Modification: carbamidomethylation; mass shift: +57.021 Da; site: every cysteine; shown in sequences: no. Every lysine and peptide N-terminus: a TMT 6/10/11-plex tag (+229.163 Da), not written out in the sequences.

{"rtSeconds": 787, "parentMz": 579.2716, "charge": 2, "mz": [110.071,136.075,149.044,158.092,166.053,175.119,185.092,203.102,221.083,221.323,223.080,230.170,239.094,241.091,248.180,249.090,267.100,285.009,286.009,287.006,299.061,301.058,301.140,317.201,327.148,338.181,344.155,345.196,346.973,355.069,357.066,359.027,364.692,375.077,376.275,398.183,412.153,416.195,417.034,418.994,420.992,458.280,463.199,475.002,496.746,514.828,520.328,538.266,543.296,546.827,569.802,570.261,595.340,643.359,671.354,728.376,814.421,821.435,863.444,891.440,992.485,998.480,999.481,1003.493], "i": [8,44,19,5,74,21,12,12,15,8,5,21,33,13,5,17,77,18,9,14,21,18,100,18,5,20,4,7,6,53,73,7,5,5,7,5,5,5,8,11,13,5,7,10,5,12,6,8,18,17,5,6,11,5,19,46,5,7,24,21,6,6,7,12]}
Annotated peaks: imm(Y) at 136.075, y(1) at 166.053, y(2)-CH4SO at 203.102, intact tag at 230.170, y(2)-H2O at 249.090, y(2) at 267.100, b(1) at 317.201, y(3)-H2O at 412.153, b(3) at 543.296, precursor-H2O++ at 570.261, a(4) at 643.359, b(4) at 671.354, b(5) at 728.376, a(6) at 863.444, b(6) at 891.440, b(7) at 992.485
What it could be:
  SPEQGYTM[+15.9949] (0.99)
Formula: C46[13C]4H77N10[15N]O18S
Explained intensity: 38%
Cleavages seen: 6 of 7
Order not shown by the fragments: P2-E3

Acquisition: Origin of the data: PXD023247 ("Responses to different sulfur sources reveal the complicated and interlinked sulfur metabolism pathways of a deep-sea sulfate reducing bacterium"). Organism of origin: Oceanidesulfovibrio marinus. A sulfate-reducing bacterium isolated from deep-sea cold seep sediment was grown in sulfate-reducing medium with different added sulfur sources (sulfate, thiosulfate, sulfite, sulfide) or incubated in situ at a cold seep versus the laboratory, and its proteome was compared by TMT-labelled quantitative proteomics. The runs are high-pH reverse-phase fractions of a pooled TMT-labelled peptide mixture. Recorded for this sample: run type: fraction series; strain: CS1; material: cells. The digestion used trypsin. Setup: Q Exactive Plus, HCD.